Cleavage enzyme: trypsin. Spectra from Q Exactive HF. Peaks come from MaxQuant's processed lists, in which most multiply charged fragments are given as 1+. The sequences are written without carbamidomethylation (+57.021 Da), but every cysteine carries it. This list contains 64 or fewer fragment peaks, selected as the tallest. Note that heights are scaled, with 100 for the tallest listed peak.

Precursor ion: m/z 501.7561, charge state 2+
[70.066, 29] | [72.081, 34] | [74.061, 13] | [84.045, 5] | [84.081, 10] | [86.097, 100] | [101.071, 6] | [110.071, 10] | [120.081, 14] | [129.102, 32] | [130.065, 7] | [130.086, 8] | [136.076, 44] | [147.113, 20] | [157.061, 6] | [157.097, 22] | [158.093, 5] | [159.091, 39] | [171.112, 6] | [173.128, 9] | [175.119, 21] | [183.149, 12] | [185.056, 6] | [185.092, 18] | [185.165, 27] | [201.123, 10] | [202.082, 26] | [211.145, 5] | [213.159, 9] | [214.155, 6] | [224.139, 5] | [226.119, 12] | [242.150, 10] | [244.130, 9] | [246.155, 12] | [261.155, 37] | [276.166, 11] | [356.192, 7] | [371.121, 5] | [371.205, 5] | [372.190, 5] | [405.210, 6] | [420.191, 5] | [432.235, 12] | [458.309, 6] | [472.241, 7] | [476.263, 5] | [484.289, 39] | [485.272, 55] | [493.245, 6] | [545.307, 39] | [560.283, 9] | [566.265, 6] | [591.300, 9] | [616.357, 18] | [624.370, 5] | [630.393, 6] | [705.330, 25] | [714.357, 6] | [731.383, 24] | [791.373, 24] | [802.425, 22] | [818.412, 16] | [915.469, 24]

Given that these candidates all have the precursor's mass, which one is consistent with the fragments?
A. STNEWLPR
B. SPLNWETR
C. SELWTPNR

Answer: B
b and y ions matched to peaks: 2 for A, 7 for B and 4 for C.

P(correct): 0.99
Ions assigned:
* 175.119 = y1
* 276.166 = y2
* 405.210 = y3
* 705.330 = y5
* 818.412 = y6
* 915.469 = y7
* 185.092 = b2
* 158.093 = y1-NH3
* 157.097 = a2
* 493.245 = precursor-NH3++
* 70.066 = immonium P
* 74.061 = immonium T
* 84.045 = immonium E-H2O
* 86.097 = immonium L/I
* 159.091 = immonium W